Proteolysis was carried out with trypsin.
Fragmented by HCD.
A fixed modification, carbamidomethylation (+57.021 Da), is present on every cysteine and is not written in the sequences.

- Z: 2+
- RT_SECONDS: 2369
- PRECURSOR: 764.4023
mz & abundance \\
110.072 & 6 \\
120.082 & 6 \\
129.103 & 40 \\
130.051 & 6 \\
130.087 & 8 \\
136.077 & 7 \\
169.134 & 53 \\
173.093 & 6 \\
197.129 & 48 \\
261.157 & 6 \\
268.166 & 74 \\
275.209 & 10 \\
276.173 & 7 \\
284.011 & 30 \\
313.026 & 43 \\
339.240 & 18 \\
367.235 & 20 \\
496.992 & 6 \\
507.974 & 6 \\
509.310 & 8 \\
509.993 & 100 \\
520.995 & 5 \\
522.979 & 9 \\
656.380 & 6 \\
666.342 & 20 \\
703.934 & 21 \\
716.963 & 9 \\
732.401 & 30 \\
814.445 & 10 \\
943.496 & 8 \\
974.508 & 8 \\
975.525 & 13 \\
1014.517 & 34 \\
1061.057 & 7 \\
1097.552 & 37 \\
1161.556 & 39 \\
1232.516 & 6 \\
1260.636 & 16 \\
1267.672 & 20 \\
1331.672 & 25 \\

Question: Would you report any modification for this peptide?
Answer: Yes, the peptide is modified: oxidation on M5.

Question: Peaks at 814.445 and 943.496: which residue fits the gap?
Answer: The residue matching the gap of 129.051 is glutamate (E), residue mass 129.043.

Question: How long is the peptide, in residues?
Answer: Length: 14 residues.

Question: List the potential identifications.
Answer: PVAVM(+15.99)AESAFSFKK (99%)

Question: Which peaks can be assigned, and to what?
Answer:
| m/z | ion |
|---|---|
| 120.082 | F immonium |
| 129.103 | y1-H2O |
| 130.087 | y1-NH3 |
| 169.134 | a2 |
| 197.129 | b2 |
| 268.166 | b3 |
| 275.209 | y2 |
| 276.173 | int. FK |
| 339.240 | a4 |
| 367.235 | b4 |
| 509.310 | y4 |
| 656.380 | y5 |
| 666.342 | y12++ |
| 732.401 | p-CH4SO++ |
| 814.445 | y7 |
| 943.496 | y8 |
| 1161.556 | y10 |
| 1260.636 | y11 |
| 1267.672 | y12-CH4SO |
| 1331.672 | y12 |

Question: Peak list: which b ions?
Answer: b2, b3 and b4.

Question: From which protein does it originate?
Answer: COP9 signalosome complex subunit 8 (COPS8, Q99627), residues 2 to 15.

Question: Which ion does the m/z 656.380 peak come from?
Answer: The peak at m/z 656.380 is y5: the last 5 residues (FSFKK), charge 1+.

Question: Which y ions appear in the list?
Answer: y2, y4, y5, y7, y8, y10, y11 and y12.